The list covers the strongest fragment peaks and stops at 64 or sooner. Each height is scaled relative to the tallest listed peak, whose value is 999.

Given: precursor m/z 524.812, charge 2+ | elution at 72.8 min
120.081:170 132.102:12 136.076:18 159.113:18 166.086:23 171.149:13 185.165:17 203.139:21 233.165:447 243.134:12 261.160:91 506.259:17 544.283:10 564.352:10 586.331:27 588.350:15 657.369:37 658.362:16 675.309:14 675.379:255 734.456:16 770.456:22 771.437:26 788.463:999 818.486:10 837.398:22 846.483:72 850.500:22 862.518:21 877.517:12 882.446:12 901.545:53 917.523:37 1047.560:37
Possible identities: {"FIISRTQAL": "99%"}
PTMs: none
Formula: C48H81N13O13
Matched intensity: 87%
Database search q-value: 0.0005
Taxon: Homo sapiens
Precursor neutral mass: 1047.609 Da
Order taken from the database: R5-Q7
Matched peaks: 120.08 (imm. F); 132.10 (y1); 203.14 (y2); 233.17 (a2); 261.16 (b2); 588.35 (y5); 657.37 (y6-H2O); 675.38 (y6); 770.46 (y7-H2O); 771.44 (y7-NH3); 788.46 (y7); 818.49 (a7); 846.48 (b7); 901.55 (y8); 917.52 (b8)

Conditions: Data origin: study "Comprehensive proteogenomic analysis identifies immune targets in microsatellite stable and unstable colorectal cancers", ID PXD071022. Sampled organism(s): Homo sapiens. Sample details: material: primary tumor tissue (colon); clinical group: gastrointestinal stromal tumor; extract: HLA class I peptides (W6/32 immunoprecipitation). Undigested sample; no protease applied. These spectra were measured on Orbitrap Ascend.